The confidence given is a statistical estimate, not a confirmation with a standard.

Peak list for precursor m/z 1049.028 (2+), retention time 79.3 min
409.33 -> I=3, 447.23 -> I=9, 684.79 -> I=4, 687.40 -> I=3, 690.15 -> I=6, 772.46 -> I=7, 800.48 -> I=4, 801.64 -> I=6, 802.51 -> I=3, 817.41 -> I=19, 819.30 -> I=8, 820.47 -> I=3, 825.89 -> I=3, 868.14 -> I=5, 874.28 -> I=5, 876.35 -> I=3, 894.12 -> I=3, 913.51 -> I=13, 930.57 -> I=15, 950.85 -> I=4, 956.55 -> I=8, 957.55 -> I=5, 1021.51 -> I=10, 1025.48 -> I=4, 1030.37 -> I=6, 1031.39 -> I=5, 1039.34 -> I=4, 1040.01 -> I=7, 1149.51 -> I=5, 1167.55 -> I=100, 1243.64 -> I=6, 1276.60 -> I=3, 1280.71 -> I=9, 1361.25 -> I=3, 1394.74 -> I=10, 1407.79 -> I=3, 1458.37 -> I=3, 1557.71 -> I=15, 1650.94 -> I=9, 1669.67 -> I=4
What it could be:
- LALIEYNIPNHESGVGGADK 0.90
Elemental formula: C92H145N25O31
Calculated mass: 2096.0538 Da
Matched intensity: 73%
Cleavages seen: 8 of 19
Source protein: DUF6815 domain-containing protein (AB1Y20_023403, A0AB34JDR4)
Taxon: Prymnesium parvum
Order taken from the database: L1-E5, P9-N10, S13-V15, G16-K20
Peak annotations:
1167.55: y12
817.41: b7
930.57: b8
1557.71: y15
913.51: b8-NH3
1394.74: y14
1650.94: b15
447.23: y5
1280.71: y13
956.55: y10
819.30: y9
1040.01: prec-H2O²⁺
690.15: y8
957.55: y10 iso1
1149.51: y12-H2O
800.48: b7-NH3
1669.67: y16-NH3
1407.79: b12
820.47: y9 iso1

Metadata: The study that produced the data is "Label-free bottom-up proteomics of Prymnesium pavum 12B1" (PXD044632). The sample analysed here came from Prymnesium parvum. Recorded for this sample: strain: 12B1; material: lyophilized cell pellet; extract: tryptic peptides (urea/SDS lysate). The proteins were cleaved with trypsin. Fragmentation was carried out by CID, with Orbitrap Fusion as the instrument. The fragment scans are low resolution (about ±0.5 m/z).